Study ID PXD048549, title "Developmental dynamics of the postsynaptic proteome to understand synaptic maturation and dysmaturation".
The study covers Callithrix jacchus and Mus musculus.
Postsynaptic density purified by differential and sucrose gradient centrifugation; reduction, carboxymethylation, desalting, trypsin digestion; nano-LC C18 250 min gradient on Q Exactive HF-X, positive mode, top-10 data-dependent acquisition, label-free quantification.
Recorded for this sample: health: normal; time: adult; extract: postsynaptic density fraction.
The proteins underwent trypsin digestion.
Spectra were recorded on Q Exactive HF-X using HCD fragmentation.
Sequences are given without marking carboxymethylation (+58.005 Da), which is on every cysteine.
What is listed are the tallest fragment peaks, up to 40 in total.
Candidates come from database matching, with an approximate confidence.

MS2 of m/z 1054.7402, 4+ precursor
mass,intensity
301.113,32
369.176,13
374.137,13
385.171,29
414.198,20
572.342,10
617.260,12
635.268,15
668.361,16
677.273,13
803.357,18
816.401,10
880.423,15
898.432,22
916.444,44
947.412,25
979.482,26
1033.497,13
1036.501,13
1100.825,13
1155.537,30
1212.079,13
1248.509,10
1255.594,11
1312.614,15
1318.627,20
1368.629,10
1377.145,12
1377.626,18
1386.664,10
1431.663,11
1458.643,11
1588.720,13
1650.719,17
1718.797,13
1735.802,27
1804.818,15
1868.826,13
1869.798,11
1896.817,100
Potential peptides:
* TM(ox)PTSTPALPSAEYENSLSEDFLSSIDEENKEDEAKPK (90%)
Modified residues: oxidation on M2; Elemental formula: C179H279N43O72S; Precursor mass error: +2.5 ppm; Bond coverage: 13 of 37; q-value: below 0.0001; Protein: Ankyrin-2 isoform 1 (ANK2, U3FYB0); Residues: 3321-3358; Protein's organism: Callithrix jacchus; Precursor neutral mass: 4214.932 Da
Assignments: 385.171 -> int PSAE; 572.342 -> y5; 617.260 -> b6-H2O; 635.268 -> b6; 677.273 -> int PSAEYE; 803.357 -> b8; 816.401 -> y7; 898.432 -> b9-H2O; 916.444 -> b9; 1100.825 -> y29+++; 1155.537 -> y20++; 1212.079 -> y21++; 1255.594 -> y22++; 1312.614 -> y23++; 1368.629 -> y24-NH3++; 1377.145 -> y24++; 1431.663 -> y12; 1458.643 -> y25++; 1650.719 -> y29++; 1718.797 -> y15